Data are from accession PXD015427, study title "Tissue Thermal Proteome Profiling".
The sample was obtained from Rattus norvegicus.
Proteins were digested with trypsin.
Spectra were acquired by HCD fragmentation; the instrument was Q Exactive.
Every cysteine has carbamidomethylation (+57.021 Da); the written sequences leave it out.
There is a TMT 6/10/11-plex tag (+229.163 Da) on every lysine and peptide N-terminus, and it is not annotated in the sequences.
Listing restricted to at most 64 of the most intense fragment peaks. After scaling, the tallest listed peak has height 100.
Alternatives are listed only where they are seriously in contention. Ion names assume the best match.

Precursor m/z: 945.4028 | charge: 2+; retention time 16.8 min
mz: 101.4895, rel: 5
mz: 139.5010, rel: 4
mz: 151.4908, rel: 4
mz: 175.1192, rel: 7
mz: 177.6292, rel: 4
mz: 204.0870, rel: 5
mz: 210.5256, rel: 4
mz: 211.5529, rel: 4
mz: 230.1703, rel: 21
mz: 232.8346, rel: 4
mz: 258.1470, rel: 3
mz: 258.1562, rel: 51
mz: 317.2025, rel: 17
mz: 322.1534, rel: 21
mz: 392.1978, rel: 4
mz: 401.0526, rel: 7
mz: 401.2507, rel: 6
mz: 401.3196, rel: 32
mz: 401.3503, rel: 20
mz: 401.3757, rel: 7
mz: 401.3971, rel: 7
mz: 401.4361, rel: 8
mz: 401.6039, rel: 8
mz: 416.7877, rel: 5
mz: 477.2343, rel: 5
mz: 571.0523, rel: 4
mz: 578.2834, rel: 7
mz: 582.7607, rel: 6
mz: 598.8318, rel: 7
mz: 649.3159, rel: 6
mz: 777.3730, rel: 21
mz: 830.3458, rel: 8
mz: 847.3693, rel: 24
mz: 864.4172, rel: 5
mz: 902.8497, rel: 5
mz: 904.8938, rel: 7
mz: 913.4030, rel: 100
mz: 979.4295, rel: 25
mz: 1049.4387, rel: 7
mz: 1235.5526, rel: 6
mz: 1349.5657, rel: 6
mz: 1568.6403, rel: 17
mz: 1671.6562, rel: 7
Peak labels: 175.1192 (y1) | 322.1534 (y2) | 317.2025 (b1) | 477.2343 (b2) | 578.2834 (b3) | 649.3159 (b4) | 777.3730 (b5) | 864.4172 (b6) | 979.4295 (b7) | 1235.5526 (b10) | 1568.6403 (b13) | 258.1562 (y2-CH4SO) | 1049.4387 (y10-CH4SO) | 847.3693 (b6-NH3) | 1349.5657 (b11-NH3) | 913.4030 (precursor-CH4SO^2) | 230.1703 (cleaved tag)
Assignment: SCTAQSDQGAMSDM[Oxidation]R (99%)
Formula: C68[13C]4H121N22[15N]O30S3
Monoisotopic mass: 1888.7916 Da
Precursor error: -0.3 ppm
Explained intensity: 65%
Bond coverage: 10 of 14